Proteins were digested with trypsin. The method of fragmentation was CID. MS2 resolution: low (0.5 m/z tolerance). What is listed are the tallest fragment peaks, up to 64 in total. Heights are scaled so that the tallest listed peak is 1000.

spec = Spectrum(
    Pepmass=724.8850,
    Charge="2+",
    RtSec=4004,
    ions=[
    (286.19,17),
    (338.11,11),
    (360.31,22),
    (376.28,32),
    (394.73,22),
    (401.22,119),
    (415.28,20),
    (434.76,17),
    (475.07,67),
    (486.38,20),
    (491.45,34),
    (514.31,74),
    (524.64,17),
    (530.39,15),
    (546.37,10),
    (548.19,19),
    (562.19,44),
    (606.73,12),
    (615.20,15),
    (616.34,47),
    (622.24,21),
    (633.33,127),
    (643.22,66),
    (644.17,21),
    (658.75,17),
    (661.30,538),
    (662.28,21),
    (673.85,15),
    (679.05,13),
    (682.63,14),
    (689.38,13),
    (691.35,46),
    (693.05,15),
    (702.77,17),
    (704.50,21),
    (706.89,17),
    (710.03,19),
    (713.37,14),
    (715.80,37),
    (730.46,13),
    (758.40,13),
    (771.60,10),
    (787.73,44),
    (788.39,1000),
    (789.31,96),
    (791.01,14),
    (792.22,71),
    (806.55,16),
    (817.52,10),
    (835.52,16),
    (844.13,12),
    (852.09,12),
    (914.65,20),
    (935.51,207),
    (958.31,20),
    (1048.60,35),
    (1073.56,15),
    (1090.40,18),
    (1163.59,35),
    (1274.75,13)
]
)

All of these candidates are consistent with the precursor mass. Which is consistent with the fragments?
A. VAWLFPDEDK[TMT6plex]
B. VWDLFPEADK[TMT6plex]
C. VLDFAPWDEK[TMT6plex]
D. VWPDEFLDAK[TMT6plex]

B
Counting the matched b and y ions gives 5 for A, 17 for B, 6 for C and 5 for D.

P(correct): 0.99
Explained peaks:
376.28: y1
394.73: y5++
401.22: b3
491.45: y2
514.31: b4
562.19: y3
633.33: a5
643.22: b5-H2O
644.17: b5-H2O iso1
661.30: b5
662.28: b5 iso1
691.35: y4
715.80: parent-H2O++
788.39: y5
789.31: y5 iso1
935.51: y6
1048.60: y7
1163.59: y8